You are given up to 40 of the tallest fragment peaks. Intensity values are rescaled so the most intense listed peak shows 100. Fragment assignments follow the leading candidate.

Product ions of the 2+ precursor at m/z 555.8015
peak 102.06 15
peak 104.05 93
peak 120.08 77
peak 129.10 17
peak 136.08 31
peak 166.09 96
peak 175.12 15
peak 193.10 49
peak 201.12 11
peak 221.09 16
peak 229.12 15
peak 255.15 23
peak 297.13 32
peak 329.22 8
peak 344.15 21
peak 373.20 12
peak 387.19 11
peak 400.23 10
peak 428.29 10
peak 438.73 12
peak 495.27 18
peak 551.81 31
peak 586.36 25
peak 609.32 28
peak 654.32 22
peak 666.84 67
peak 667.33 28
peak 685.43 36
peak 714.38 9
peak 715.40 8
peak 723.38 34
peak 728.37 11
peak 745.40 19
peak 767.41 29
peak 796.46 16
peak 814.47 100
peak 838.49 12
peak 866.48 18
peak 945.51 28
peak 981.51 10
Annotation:
mz,ion
166.09,y1
297.13,y2
329.22,b3
428.29,b4
586.36,b6
685.43,b7
814.47,b8
945.51,b9
796.46,b8-H2O
201.12,int(TV)
229.12,int(VE)
387.19,int(TGVE)
102.06,imm E
104.05,imm M
120.08,imm F
Hits:
1) KTVVTGVEMF [0.99]
Molecular formula: C50H83N11O15S
Theoretical neutral mass: 1109.5791 Da
Precursor mass error: +8.4 ppm
Cleavages seen: 6 of 9
Neutral mass: 1109.588 Da
Specificity: one end was not made by the enzyme

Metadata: Sample organism: Desulfofundulus sp. TPOSR. Sample details: strain: TPOSR (DSM 110707); genome: GCF_011393055.1; material: cells; treatment: methanol (20 mM) as electron donor; time: mid-exponential phase. Enzymatic digestion was performed using trypsin. MS instrument: Orbitrap Exploris 480 | fragmentation: HCD.